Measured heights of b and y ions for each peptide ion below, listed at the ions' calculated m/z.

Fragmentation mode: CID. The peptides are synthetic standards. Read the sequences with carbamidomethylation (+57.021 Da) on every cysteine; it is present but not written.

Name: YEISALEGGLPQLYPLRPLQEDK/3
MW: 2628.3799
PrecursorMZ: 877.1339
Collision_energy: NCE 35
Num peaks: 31
293.113 80 b2
406.197 40 b3
493.229 10 b4
519.241 10 y4
548.311 100 y9^2
564.266 60 b5
632.325 20 y5
677.350 70 b6
729.378 40 y6
750.414 20 y12^2
798.941 569 y13^2
806.393 110 b7
855.483 150 y14^2
863.415 50 b8
883.994 50 y15^2
885.479 40 y7
912.504 999 y16^2
920.436 40 b9
951.012 10 b17^2
977.026 799 y17^2
1033.520 859 b10
1069.086 250 y19^2
1095.616 50 y9
1112.602 569 y20^2
1130.573 140 b11
1169.144 330 y21^2
1184.631 10 b21^2
1233.666 10 y22^2
1258.631 20 b12
1371.763 20 y11
1534.779 20 b14

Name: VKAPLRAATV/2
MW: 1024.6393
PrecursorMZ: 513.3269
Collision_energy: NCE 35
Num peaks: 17
219.134 20 y2
228.171 320 b2
299.208 200 b3
364.227 20 y7^2
368.745 20 b7^2
396.261 50 b4
399.745 40 y8^2
404.264 40 b8^2
454.787 240 b9^2
463.793 240 y9^2
630.393 10 y6
665.446 20 b6
727.446 709 y7
736.483 20 b7
798.483 999 y8
807.520 60 b8
908.568 20 b9

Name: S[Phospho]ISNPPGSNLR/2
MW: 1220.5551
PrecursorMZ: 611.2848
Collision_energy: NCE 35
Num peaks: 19
175.119 20 y1
281.090 120 b2
288.203 20 y2
368.122 40 b3
370.706 80 y7^2
427.728 30 y8^2
471.244 50 y9^2
482.165 180 b4
489.278 50 y4
546.299 549 y5
579.217 190 b5
643.352 60 y6
733.292 20 b7
740.405 999 y7
820.324 10 b8
854.448 80 y8
934.367 20 b9
941.480 60 y9
1047.451 100 b10

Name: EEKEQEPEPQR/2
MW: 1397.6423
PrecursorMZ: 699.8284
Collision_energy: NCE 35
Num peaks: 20
313.666 20 y5^2
387.187 40 b3
400.230 320 y3
435.696 30 b7^2
500.217 20 b8^2
516.230 70 b4
529.273 40 y4
570.786 509 y9^2
626.326 999 y5
635.307 360 y10^2
644.289 90 b5
755.368 420 y6
773.331 100 b6
870.384 20 b7
883.427 290 y7
999.427 130 b8
1012.469 210 y8
1096.479 20 b9
1140.564 40 y9
1224.538 90 b10

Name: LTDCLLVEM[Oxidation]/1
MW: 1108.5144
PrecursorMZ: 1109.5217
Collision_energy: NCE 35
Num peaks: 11
394.164 20 y3
490.197 40 b4
507.248 120 y4
603.281 150 b5
620.332 60 y5
716.365 470 b6
780.363 50 y6
815.433 999 b7
895.390 40 y7
944.476 609 b8
996.438 10 y8

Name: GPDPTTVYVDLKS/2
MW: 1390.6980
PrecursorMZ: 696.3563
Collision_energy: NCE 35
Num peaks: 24
234.145 60 y2
270.108 200 b3
347.229 180 y3
367.161 20 b4
462.256 260 y4
462.755 70 y8^2
468.209 80 b5
513.279 20 y9^2
561.324 380 y5
569.257 110 b6
619.319 170 y11^2
643.835 60 b12^2
667.846 100 y12^2
668.325 999 b7
724.388 480 y6
823.456 200 y7
831.388 160 b8
924.504 120 y8
930.457 250 b9
1025.551 70 y9
1045.484 370 b10
1122.604 649 y10
1158.568 250 b11
1237.631 160 y11

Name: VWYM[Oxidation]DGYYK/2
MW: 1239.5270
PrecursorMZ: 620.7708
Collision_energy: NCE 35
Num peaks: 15
286.155 270 b2
310.176 30 y2
449.218 30 b3
473.239 20 y3
478.197 40 y7^2
530.261 40 y4
571.237 160 y8^2
596.254 40 b4
645.288 70 y5
711.281 30 b5
792.323 130 y6
931.365 30 b7
955.387 999 y7
1094.429 30 b8
1141.466 30 y8

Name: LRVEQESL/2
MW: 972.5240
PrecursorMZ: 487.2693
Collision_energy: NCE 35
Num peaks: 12
219.134 400 y2
348.177 220 y3
369.261 120 b3
378.206 100 b6^2
421.722 999 b7^2
430.727 440 y7^2
476.235 100 y4
498.303 40 b4
626.362 280 b5
755.405 360 b6
842.437 320 b7
860.447 40 y7

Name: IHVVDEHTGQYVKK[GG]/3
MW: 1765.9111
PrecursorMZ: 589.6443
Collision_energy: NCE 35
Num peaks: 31
244.663 30 y3^2
251.150 320 b2
261.156 100 y1
347.182 20 b6^2
350.219 160 b3
389.251 110 y2
390.224 30 y5^2
415.711 50 b7^2
418.735 20 y6^2
449.287 30 b4
466.235 80 b8^2
469.259 30 y7^2
488.319 80 y3
494.746 50 b9^2
537.788 60 y8^2
558.775 60 b10^2
564.314 270 b5
602.309 220 y9^2
640.307 50 b11^2
651.382 100 y4
659.823 100 y10^2
689.841 60 b12^2
693.357 40 b6
709.357 260 y11^2
753.889 50 b13^2
758.891 999 y12^2
779.441 40 y5
827.421 30 y13^2
830.416 30 b7
836.462 100 y6
937.510 70 y7

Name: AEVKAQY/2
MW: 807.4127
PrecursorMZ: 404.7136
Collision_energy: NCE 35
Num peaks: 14
182.081 230 y1
201.087 470 b2
214.629 20 b4^2
300.155 80 b3
304.674 10 y5^2
314.177 40 b6^2
369.195 30 y6^2
381.177 20 y3
428.250 20 b4
499.287 20 b5
509.272 190 y4
608.340 999 y5
627.346 450 b6
737.383 10 y6